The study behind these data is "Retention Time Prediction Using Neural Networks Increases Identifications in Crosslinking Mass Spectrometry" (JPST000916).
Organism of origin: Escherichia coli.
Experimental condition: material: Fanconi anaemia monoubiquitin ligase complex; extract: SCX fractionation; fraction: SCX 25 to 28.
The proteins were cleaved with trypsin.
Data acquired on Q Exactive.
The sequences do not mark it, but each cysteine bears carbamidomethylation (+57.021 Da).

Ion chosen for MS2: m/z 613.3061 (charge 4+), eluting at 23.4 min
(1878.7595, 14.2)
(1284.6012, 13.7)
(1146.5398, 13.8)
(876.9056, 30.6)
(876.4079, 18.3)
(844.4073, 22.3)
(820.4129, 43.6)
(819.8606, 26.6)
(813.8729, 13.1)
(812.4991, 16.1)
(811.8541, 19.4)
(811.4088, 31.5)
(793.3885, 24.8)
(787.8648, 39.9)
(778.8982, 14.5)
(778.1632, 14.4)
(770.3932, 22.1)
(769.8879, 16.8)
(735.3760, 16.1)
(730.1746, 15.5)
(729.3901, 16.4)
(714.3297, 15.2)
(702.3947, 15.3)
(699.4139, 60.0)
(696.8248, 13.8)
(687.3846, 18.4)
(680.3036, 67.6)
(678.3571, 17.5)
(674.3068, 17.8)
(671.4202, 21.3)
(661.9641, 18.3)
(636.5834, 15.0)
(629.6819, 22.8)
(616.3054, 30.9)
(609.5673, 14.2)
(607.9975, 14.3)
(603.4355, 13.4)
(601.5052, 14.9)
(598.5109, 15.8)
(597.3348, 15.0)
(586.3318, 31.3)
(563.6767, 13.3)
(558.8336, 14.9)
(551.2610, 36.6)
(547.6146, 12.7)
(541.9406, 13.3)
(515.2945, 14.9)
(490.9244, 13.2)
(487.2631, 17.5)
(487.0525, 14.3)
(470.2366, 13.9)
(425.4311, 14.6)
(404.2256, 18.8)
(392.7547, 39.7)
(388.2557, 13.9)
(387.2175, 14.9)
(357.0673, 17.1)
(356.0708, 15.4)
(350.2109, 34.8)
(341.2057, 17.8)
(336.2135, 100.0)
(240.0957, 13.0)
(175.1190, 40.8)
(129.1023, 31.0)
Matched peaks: y(1) = 175.1190, y(3) = 404.2256, y(4) = 551.2610, y(5) = 680.3036, y(6) = 793.3885, y(11)^2 = 674.3068, y(14)^2 = 819.8606, y(15)^2 = 876.4079, b(4) = 515.2945, b(5) = 586.3318, b(6) = 699.4139, b(6)^2 = 350.2109, b(7) = 812.4991, b(12)^2 = 678.3571, b(13)^2 = 735.3760, b(14)^2 = 778.8982, y(4)-CH4SO = 487.2631, y(5)-CH4SO = 616.3054, y(6)-CH4SO = 729.3901, y(10)-CH4SO = 1146.5398, y(14)-CH4SO^2 = 787.8648, y(15)-CH4SO^2 = 844.4073, b(6)-H2O^2 = 341.2057, b(14)-H2O^2 = 769.8879, b(15)-H2O^2 = 820.4129, a(6) = 671.4202, b(14)-H2O^2 iso1 = 770.3932, y(15)^2 iso1 = 876.9056
Candidate peptides:
* RKTEALIFGSHDNSTLEM[+15.9949]TQR [very strong]
PTMs: oxidation on M18; Molecular formula: C102H168N32O36S; Monoisotopic mass: 2449.2020 Da; Error: -2.7 ppm; Explained intensity: 52%; Cleavages seen: 13 of 20; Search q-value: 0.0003; Species: Escherichia coli; Observed mass: 2449.195 Da; Order not shown by the fragments: R1-E4, F8-S10, H11-D12, T19-Q20